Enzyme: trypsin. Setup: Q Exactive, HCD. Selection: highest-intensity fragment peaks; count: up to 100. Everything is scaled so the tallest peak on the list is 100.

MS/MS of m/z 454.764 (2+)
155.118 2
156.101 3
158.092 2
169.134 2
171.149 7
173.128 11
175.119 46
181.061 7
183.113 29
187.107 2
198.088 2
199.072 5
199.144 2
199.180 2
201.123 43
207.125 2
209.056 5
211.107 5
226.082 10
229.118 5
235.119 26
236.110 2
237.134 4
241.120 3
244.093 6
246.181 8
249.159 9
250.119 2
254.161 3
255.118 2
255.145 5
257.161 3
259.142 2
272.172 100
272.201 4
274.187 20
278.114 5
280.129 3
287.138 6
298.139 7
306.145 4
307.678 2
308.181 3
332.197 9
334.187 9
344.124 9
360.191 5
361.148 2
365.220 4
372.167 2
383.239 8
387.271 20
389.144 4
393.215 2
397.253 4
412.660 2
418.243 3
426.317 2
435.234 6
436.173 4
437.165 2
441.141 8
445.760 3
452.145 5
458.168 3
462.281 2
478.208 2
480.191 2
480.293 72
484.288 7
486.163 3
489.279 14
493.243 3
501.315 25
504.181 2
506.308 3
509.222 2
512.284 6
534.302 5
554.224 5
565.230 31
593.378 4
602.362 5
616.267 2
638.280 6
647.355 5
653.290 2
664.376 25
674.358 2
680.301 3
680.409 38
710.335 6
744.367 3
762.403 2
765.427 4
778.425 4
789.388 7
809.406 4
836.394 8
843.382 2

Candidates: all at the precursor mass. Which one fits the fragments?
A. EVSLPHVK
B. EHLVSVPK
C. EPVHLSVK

The answer is A. Matching the b and y ions to the spectrum gives 6 for A, 1 for B and 2 for C.

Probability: 0.99
Ion assignments: 201.123 is a2, 211.107 is b2-18, 229.118 is b2, 246.181 is y2, 298.139 is b3-18, 332.197 is y6-17^2, 334.187 is internal-PHV, 383.239 is y3, 435.234 is internal-SLPH, 445.760 is precursor-18^2, 462.281 is y4-18, 480.293 is y4, 593.378 is y5, 680.409 is y6
Further peaks fit a co-eluting peptide: ENYNLVR, 2+, precursor 454.23. Ions: 175.119 is y1, 244.093 is b2, 274.187 is y2, 387.271 is y3, 501.315 is y4, 664.376 is y5, 778.425 is y6